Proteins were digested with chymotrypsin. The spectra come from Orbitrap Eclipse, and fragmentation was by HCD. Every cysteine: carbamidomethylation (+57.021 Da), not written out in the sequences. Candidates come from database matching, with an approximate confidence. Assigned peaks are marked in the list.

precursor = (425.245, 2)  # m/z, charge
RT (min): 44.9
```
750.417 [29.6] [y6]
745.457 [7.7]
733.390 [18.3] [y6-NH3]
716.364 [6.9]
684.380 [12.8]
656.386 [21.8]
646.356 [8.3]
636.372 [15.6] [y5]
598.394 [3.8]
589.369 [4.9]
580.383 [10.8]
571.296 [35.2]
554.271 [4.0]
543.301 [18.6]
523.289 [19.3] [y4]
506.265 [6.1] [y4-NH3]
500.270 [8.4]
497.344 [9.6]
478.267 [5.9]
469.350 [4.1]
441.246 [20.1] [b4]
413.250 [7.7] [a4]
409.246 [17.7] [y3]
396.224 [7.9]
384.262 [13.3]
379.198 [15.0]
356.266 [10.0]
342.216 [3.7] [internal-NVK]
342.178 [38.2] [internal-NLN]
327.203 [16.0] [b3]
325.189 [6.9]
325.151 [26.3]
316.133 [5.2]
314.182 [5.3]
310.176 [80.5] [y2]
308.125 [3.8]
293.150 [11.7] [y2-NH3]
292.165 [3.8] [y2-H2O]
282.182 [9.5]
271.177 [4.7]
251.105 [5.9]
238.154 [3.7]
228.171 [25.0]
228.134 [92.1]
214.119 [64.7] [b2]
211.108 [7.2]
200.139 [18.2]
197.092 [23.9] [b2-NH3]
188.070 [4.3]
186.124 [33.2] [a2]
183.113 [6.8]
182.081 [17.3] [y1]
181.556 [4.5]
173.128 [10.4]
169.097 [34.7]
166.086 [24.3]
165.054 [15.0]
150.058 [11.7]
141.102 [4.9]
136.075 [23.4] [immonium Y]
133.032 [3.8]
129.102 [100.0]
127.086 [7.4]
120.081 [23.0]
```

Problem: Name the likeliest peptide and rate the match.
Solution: VNLNVKY
Confidence: 99%

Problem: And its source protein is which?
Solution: Polypyrimidine tract-binding protein 2 (PTBP2, Q9UKA9), residues 258 to 264.

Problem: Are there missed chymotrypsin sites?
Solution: The missed-cleavage count is 1, with no cut after L3.